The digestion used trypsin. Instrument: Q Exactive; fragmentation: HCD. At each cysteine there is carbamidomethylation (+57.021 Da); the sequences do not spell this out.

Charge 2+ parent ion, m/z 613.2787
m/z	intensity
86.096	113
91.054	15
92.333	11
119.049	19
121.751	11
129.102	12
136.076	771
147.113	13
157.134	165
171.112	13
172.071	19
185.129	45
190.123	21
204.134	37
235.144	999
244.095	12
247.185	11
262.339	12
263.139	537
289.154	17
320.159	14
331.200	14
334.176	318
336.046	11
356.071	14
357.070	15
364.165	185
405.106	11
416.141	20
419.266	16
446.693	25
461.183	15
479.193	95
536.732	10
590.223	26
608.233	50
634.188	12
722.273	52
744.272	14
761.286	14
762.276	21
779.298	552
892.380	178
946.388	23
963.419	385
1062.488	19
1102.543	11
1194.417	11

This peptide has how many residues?
The peptide has 11 residues.

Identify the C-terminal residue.
Lysine (K)

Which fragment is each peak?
{"y1 +K": 147.113, "y2 +G": 204.134, "y3 +C": 364.165, "y4 +D": 479.193, "y5 +E": 608.233, "y6 +N": 722.273, "y7 +G": 779.298, "y8 +I": 892.380, "y8 2+": 446.693, "y9 +A": 963.419, "y10 +V": 1062.488, "b2 +YV": 263.139, "b3 +A": 334.176, "y1-H2O": 129.102, "y4-H2O": 461.183, "y5-H2O": 590.223, "y7-H2O": 761.286, "y7-NH3": 762.276, "y9-NH3": 946.388, "a2": 235.144, "int(AI-CO)": 157.134, "int(VA)": 171.112, "int(GN)": 172.071, "int(AI)": 185.129, "int(NE)": 244.095, "int(EDC)": 405.106, "int(GNED)": 416.141, "imm. L/I": 86.096, "imm. Y": 136.076}

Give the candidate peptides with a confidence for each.
YVAIGNEDCGK
Probability correct: 99%

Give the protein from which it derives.
Alpha-L-arabinofuranosidase 1 (ASD1, Q9SG80, Arabidopsis thaliana), residues 382 to 392; the same sequence is also encoded elsewhere (other genes: 5).

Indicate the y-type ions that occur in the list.
y1, y2, y3, y4, y5, y6, y7, y8, y9 and y10.

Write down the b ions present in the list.
b2 and b3.

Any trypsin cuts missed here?
None present.